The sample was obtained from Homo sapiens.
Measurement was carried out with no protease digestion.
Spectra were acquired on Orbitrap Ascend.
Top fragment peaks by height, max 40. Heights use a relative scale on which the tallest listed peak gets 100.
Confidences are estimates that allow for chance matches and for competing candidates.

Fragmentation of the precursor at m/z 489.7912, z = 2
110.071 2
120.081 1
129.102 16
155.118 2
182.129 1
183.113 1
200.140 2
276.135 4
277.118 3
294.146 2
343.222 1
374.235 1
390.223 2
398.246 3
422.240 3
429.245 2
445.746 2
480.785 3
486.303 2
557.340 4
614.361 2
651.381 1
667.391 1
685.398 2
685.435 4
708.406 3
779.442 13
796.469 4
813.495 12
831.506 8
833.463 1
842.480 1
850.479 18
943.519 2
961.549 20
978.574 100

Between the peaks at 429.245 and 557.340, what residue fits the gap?
The separation is 128.095, consistent with lysine (K) at residue mass 128.095.

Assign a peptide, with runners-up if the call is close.
KAAGTKKQF, 0.99

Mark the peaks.
294.146 = y2, 422.240 = y3, 651.381 = y5, 708.406 = y6, 779.442 = y7, 390.223 = y7^2, 850.479 = y8, 200.140 = b2, 429.245 = b5, 557.340 = b6, 685.435 = b7, 343.222 = b7^2, 813.495 = b8, 276.135 = y2-H2O, 277.118 = y2-NH3, 182.129 = b2-H2O, 183.113 = b2-NH3, 796.469 = b8-NH3, 398.246 = b8-H2O^2, 480.785 = precursor-H2O^2, 978.574 = precursor, 486.303 = int(TKKQ), 120.081 = F immonium

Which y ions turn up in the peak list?
y2, y3, y5, y6, y7 and y8.

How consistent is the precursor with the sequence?
m/z calculated: 489.7902. Resulting error: +2.1 ppm.